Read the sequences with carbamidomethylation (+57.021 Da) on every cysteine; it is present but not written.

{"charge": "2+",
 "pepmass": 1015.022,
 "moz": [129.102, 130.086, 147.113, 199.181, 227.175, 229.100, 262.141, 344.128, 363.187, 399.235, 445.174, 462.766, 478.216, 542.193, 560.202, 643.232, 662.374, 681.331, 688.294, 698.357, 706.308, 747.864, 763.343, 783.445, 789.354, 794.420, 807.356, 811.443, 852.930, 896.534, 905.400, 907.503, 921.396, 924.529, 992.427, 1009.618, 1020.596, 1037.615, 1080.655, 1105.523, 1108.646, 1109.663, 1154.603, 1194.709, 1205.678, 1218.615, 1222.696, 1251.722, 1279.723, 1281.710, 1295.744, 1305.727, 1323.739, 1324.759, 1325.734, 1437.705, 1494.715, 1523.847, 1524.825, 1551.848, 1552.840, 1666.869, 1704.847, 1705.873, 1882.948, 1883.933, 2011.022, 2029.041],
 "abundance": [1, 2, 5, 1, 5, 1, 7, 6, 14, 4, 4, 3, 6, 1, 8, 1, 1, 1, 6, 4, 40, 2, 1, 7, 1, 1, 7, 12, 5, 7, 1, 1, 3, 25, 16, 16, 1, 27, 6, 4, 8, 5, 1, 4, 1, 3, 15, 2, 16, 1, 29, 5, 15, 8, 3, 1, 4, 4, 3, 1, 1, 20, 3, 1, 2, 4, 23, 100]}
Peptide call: RIENANILIANTPMDTDK [0.50]; or RLENANILIANTPMDTDK [0.50]
Observed mass: 2028.029 Da
Fragment matches for the leading candidate: 2029.041: p, 706.308: y6, 1295.744: a12, 1037.615: b9, 924.529: b8, 1666.869: b15, 1009.618: a9, 992.427: y9, 1222.696: b11, 1323.739: b12, 363.187: y3, 811.443: b7, 1108.646: b10, 560.202: internal-PMDTD, 783.445: a7, 896.534: a8, 262.141: y2, 807.356: y7, 1080.655: a10, 344.128: internal-PMD, 478.216: y4, 688.294: y6-H2O, 1305.727: b12-H2O, 147.113: y1, 227.175: internal-IL, 399.235: b3, 1523.847: a14, 698.357: b6, 1105.523: y10, 445.174: internal-TPMD, 921.396: y8, 1218.615: y11, 1882.948: b17, 130.086: y1-NH3, 199.181: internal-IL-CO, 1205.678: b11-NH3, 907.503: b8-NH3, 229.100: internal-PM, 1552.840: b14 13C, 1020.596: b9-NH3, 681.331: b6-NH3, 1551.848: b14, 129.102: y1-H2O, 789.354: y7-H2O, 794.420: b7-NH3, 662.374: b12++

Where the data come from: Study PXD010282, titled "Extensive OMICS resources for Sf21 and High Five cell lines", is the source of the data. Species listed for the study: Spodoptera frugiperda and Trichoplusia ni. Proteins were proteolysed with trypsin. Fragment peaks have been charge-reduced to 1+ wherever their charge could be determined.